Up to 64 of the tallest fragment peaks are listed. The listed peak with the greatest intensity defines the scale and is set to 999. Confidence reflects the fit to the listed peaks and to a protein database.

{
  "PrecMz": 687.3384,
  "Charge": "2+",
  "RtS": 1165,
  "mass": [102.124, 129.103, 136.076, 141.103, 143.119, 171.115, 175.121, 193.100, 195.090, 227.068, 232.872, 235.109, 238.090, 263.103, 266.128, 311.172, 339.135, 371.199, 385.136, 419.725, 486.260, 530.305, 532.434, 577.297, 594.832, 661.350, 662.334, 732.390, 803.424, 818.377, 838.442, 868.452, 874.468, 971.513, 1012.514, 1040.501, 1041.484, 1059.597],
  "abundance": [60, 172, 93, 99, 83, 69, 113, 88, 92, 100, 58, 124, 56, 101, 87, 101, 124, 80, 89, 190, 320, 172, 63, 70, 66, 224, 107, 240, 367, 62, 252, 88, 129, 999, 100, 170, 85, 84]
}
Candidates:
#1 EDGTPAAAMAGQVR 90%
Modified residues: none; Chemical formula: C55H92N18O21S; Theoretical neutral mass: 1372.6405 Da; Error: +15.8 ppm; Share of listed intensity explained: 51%; Cleavages seen: 7 of 13; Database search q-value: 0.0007; Source protein: Ribosomal protein uS12 methylthiotransferase RimO (rimO, A0A4V0YQE2); Protein positions: 329-342; Neutral mass: 1372.662 Da; Order not shown by the fragments: E1-T4, A10-V13
Peak annotations:
- y1, 175.12
- y5, 530.31
- y6, 661.35
- y7, 732.39
- y8, 803.42
- y9, 874.47
- y10, 971.51
- y10^2, 486.26
- b2-H2O, 227.07
- b4-H2O, 385.14
- int. PAAA, 311.17

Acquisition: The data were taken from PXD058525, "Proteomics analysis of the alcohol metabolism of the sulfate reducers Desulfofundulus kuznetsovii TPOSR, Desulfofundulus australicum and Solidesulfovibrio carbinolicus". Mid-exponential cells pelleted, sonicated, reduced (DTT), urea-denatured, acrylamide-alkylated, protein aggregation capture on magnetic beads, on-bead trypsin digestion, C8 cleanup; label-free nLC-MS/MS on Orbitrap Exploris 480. enzyme=trypsin. The fragmentation method was HCD, and the measurements were made on Orbitrap Exploris 480.